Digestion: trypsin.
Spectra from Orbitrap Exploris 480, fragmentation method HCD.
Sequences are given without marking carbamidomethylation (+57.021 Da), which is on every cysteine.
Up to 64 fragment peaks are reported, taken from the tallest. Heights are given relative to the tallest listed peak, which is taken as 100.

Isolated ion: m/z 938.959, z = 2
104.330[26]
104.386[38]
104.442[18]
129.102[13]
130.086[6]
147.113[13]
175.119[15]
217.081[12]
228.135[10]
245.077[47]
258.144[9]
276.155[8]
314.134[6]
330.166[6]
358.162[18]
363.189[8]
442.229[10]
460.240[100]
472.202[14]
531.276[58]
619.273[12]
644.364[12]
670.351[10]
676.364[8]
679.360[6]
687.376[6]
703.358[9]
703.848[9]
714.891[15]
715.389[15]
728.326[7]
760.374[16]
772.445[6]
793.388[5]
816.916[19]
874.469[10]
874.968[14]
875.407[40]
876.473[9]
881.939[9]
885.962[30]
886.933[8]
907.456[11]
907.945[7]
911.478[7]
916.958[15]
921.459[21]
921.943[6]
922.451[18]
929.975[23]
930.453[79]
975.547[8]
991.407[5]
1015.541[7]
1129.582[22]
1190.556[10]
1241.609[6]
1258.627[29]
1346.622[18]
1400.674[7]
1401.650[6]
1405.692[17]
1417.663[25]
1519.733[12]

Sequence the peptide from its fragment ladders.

Converting the precursor at m/z 938.959 (2+) to neutral mass gives 1875.903 Da.

y ladder, read from the C-terminal end, beginning with water plus a proton (19.018):
y1 147.113: +128.095 = K
y2 276.155: +129.042 = E
y3 363.189: +87.034 = S
y4 460.240: +97.051 = P
y5 531.276: +71.036 = A
y6 644.364: +113.088 = L/I
y7 772.445: +128.081 = K
y9 1015.541: +243.096 = possibly D + Q, or E + N, or G + W (order not shown)
y10 1129.582: +114.041 = N
y11 1258.627: +129.045 = E
y12 1405.692: +147.065 = F
y13 1519.733: +114.041 = N
Remainder from the last y ion to MH+: 357.18 = an unread stretch

b ladder, read from the N-terminal end, beginning with a proton (1.007):
b2 245.077: +244.070 = possibly D + E, or M(+15.99) + P (order not shown)
b3 358.162: +113.085 = L/I
b4 472.202: +114.040 = N
b5 619.273: +147.071 = F
b ion 991.407: +372.134 = an unread stretch
b ion 1346.622: +355.215 = an unread stretch
b ion 1417.663: +71.041 = A

Joining the ladders at b 991.407 and y 1015.541: 129.03 = E
Joining the ladders at b 991.407 and y 772.445: 114.07 = N

These singly charged ions give only part of the sequence: {244.070}LNFENENKLAPSEK. L = Leu or Ile.

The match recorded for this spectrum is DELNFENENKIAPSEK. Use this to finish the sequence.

Gap 244.070 -> DE (244.070)
Total: 1875.885 Da calculated, 1875.903 Da from the precursor.

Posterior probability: 90%
Annotated peaks:
y(1)-H2O	129.10
y(1)-NH3	130.09
y(1)	147.11
a(2)	217.08
internal LN	228.14
b(2)	245.08
y(2)-H2O	258.14
y(2)	276.16
internal PSE	314.13
a(3)	330.17
b(3)	358.16
y(3)	363.19
y(4)-H2O	442.23
y(4)	460.24
b(4)	472.20
y(5)	531.28
b(5)	619.27
y(6)	644.36
y(12)++	703.36
y(13)++	760.37
y(7)	772.45
y(14)++	816.92
b(8)	991.41
y(9)	1015.54
y(10)	1129.58
y(11)-NH3	1241.61
y(11)	1258.63
b(11)	1346.62
y(12)	1405.69
b(12)	1417.66
y(13)	1519.73